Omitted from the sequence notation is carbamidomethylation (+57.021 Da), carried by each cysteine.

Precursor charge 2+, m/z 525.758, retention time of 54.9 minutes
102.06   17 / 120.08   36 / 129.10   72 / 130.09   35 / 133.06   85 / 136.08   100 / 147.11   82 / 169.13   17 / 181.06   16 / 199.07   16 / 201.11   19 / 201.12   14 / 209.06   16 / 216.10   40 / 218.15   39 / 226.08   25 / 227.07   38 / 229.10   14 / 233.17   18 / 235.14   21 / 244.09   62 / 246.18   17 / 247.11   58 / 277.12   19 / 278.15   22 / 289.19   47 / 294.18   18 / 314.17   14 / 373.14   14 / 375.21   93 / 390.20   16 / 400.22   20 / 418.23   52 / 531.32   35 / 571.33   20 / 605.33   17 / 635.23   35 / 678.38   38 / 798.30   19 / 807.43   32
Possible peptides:
#1 DQEFIEAAK, probability 0.99
Formula: C46H71N11O17 | Theoretical neutral mass: 1049.5029 Da | Intensity explained: 56% | Backbone bonds with an ion: 7 of 8 | Source protein: ABC transporter, permease protein (dppC3, D5RBV1) | Organism: Fusobacterium nucleatum | Measured neutral mass: 1049.501 Da
Fragment assignments: Imm-E at 102.06 | Imm-F at 120.08 | y1-H2O at 129.10 | y1-NH3 at 130.09 | y1 at 147.11 | y4-NH3++ at 201.11 | y2-NH3 at 201.12 | a2 at 216.10 | y2 at 218.15 | b2-H2O at 226.08 | b2-NH3 at 227.07 | b2 at 244.09 | EF internal at 277.12 | y3 at 289.19 | IEA internal at 314.17 | b3 at 373.14 | EFI internal at 390.20 | y4-H2O at 400.22 | y4 at 418.23 | y5 at 531.32 | y6 at 678.38 | y7 at 807.43

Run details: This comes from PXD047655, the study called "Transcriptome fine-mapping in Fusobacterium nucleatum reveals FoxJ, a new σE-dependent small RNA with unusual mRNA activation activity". The biological source of the sample is Fusobacterium nucleatum subsp. nucleatum ATCC 23726. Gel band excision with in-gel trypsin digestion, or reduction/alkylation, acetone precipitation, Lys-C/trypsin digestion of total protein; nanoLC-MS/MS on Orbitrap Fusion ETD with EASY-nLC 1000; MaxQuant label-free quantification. Experimental condition: strain: ATCC 23726; material: cells; genome: NZ_CP028109.1. The digestion used trypsin. Fragment spectra were generated by HCD and measured on Orbitrap Fusion.